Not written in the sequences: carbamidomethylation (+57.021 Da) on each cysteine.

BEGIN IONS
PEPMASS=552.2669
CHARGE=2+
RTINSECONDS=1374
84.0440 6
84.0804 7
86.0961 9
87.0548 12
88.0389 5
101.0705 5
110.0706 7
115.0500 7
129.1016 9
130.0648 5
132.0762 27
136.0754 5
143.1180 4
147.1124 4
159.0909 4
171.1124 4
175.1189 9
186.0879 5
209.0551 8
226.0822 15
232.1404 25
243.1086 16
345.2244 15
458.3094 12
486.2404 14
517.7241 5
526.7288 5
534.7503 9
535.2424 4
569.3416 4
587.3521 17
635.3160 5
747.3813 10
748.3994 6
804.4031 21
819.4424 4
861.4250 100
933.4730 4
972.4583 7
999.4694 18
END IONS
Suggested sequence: NQGGCELIGR
Confidence in the match: 0.99
Next best: none close
PTMs: only the fixed ones
Elemental formula: C43H74N16O16S
Precursor error: +0.3 ppm
Matched intensity: 69%
Bonds covered: 8 of 9
Protein match: Probable ATP-dependent 6-phosphofructokinase (TGME49_240890, A0A125YZ29)
Location: 848-857
Neutral mass: 1102.519 Da
Residues whose order the peaks leave open: N1-Q2
Identified fragments:
mz,ion
861.4250,y8
232.1404,y2
804.4031,y7
587.3521,y5
243.1086,b2
226.0822,b2-NH3
345.2244,y3
486.2404,y9-H2O++
87.0548,a1
458.3094,y4
747.3813,y6
175.1189,y1
86.0961,immonium L/I
115.0500,int(GG)
972.4583,y9-NH3
84.0440,immonium E-H2O
101.0705,immonium Q
186.0879,int(QG)
171.1124,int(IG)
143.1180,int(IG-CO)
569.3416,y5-H2O

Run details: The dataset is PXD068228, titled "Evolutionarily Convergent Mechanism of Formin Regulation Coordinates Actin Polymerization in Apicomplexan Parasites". Organism(s): Toxoplasma gondii ME49. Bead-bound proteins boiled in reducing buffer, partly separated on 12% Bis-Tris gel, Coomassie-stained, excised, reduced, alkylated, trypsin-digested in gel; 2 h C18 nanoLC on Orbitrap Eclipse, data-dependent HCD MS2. The sample: strain: ME49; extract: in-gel tryptic digest. The peptides come from proteins digested with trypsin. Measurements were performed with Orbitrap Eclipse as the instrument.